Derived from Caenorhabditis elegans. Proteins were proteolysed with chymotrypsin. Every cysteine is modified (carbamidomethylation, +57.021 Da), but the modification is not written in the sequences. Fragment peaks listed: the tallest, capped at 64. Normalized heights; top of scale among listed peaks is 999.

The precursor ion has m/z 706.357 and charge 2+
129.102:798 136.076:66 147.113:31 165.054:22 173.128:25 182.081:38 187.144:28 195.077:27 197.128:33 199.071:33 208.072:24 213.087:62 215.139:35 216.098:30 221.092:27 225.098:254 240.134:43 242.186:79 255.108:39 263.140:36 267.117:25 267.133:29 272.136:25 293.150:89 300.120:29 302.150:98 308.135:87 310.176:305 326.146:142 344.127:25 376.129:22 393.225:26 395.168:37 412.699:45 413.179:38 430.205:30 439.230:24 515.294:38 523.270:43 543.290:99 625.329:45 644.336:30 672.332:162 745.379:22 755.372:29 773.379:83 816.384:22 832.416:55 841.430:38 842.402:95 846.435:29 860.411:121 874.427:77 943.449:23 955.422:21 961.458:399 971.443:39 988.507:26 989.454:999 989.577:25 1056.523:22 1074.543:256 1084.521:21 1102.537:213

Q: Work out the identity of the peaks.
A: 989.454: b9, 961.458: a9, 310.176: y2, 1074.543: a10, 1102.537: b10, 672.332: b6, 860.411: b8, 543.290: b5, 842.402: b8-H2O, 293.150: y2-NH3, 773.379: b7, 242.186: int IK, 136.076: Y immonium, 832.416: a8, 255.108: b2-NH3, 971.443: b9-H2O, 515.294: a5, 413.179: b4-NH3, 182.081: y1, 430.205: b4, 644.336: a6, 755.372: b7-H2O, 272.136: b2, 745.379: a7, 1084.521: b10-H2O

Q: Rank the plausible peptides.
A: DRSAIETSEIKY [firm]

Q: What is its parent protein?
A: Probable ATP-dependent RNA helicase DDX55 homolog (ZK512.2, P34640), residues 471 to 482; it is shared, with other genes numbering 1.